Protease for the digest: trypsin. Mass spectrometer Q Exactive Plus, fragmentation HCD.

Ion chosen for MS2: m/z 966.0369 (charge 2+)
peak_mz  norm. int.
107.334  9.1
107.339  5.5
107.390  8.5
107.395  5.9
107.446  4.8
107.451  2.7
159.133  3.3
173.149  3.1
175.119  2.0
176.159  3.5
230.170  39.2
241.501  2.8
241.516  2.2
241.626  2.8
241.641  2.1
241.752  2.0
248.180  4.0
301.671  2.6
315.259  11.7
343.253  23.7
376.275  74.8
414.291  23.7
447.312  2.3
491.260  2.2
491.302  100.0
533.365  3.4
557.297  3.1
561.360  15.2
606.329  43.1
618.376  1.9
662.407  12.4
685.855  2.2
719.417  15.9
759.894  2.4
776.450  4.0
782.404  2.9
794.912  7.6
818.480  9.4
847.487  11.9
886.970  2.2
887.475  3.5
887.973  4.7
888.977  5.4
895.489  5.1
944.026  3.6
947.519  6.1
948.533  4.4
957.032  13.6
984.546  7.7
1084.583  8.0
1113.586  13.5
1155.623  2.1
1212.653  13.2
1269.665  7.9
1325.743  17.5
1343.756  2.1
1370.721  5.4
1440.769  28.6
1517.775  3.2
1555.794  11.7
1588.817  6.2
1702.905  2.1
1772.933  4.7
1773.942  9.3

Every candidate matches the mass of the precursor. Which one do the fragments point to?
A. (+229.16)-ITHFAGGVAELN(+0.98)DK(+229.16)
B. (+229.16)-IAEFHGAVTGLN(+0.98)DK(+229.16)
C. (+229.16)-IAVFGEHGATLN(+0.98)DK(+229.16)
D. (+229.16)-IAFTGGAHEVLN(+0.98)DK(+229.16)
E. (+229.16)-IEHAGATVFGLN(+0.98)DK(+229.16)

D
How many b and y ions does each candidate match? 11 for A, 15 for B, 14 for C, 26 for D and 13 for E.

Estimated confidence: 99%
Peak identities:
ion	m/z
y2	491.302
y1	376.275
y3	606.329
cleaved tag	230.170
b12	1440.769
b1	343.253
b2	414.291
b11	1325.743
b3	561.360
precursor-H2O²⁺	957.032
b9	1113.586
b10	1212.653
b4	662.407
b7	847.487
a1	315.259
b13	1555.794
y5	818.480
y7	1084.583
y10	1269.665
b8	984.546
y13²⁺	794.912
y13	1588.817
y6	947.519
y11	1370.721
b6	776.450
a3	533.365
y12	1517.775
b9²⁺	557.297
y11²⁺	685.855
y8	1155.623